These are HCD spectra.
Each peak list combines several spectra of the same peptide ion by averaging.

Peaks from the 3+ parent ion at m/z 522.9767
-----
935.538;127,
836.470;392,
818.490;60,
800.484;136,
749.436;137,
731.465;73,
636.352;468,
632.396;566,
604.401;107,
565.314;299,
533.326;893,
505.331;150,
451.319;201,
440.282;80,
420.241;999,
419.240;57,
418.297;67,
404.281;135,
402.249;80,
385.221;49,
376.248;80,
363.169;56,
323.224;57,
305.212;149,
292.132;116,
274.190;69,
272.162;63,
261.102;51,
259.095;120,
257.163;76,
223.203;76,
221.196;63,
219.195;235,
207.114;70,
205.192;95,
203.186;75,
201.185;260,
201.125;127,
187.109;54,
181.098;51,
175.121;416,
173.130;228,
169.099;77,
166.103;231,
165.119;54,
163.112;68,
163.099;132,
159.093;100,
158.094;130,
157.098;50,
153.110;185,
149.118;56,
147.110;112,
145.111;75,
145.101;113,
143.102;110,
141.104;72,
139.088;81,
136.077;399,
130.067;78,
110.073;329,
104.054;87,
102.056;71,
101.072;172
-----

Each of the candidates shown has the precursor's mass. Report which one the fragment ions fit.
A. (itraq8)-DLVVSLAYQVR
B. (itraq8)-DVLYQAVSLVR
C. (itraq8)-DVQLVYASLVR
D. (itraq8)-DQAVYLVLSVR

A

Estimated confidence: 0.99
Peaks accounted for:
y1+	175.121
y2+	274.190
y3+	402.249
y4+	565.314
y5+	636.352
y6+	749.436
y7+	836.470
y8+	935.538
b1+	420.241
b2+	533.326
b3+	632.396
b4+	731.465
b5+	818.490
y1-NH3+	158.094
y2-NH3+	257.163
y3-NH3+	385.221
b5-H2O+	800.484
a2+	505.331
a3+	604.401
int(VS-H2O)	169.099
int(SL-CO)	173.130
int(VS)	187.109
int(SL)	201.125
int(SLA)	272.162
int(YQ)	292.132
int(AYQ)	363.169
imm Q	101.072
imm Y	136.077
whole tag	305.212